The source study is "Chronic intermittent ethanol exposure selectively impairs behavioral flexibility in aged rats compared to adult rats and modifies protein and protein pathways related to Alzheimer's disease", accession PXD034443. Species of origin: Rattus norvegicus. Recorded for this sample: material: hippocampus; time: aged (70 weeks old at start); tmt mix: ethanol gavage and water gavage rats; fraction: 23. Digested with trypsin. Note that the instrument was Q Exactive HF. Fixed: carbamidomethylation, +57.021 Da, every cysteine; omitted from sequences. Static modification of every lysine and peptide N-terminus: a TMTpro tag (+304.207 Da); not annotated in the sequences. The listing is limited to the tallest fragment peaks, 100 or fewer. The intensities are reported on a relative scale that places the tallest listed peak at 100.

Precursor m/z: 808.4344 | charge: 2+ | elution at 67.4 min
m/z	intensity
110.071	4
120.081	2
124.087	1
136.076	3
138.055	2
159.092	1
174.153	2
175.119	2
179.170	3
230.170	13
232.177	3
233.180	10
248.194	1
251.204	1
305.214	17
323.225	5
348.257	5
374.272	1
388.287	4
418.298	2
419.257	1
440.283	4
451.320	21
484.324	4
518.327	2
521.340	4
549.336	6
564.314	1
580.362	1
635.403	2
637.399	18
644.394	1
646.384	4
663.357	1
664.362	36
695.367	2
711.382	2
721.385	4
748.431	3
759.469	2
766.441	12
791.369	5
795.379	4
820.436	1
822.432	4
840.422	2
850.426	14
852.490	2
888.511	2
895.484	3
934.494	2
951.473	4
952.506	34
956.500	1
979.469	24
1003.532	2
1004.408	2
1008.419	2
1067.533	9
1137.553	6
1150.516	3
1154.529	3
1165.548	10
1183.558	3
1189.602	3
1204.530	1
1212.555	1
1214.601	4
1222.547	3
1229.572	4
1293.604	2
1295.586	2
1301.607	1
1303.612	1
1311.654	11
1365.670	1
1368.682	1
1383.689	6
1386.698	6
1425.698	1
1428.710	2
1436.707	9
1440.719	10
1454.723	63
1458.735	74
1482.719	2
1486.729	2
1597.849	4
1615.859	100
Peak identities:
120.08 → immonium F
159.09 → immonium W
305.21 → whole tag
374.27 → a1
451.32 → y1
521.34 → a2
549.34 → b2
637.40 → y2
664.36 → b3
721.39 → b4
748.43 → y3-H2O
766.44 → y3
822.43 → a5
850.43 → b5
895.48 → y4
934.49 → y5-H2O
951.47 → a6
952.51 → y5
979.47 → b6
1067.53 → y6
1137.55 → a7
1165.55 → b7
1214.60 → y7
1615.86 → p
Top candidate: PFDGEEWK
Confidence: 99%
Formula: C63[13C]14H112N12[15N]4O21 | Precursor mass error: +0.2 ppm | Intensity explained: 51% | Bond coverage: 7 of 7 | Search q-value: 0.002 | Organism: Rattus norvegicus | Neutral mass: 1614.854 Da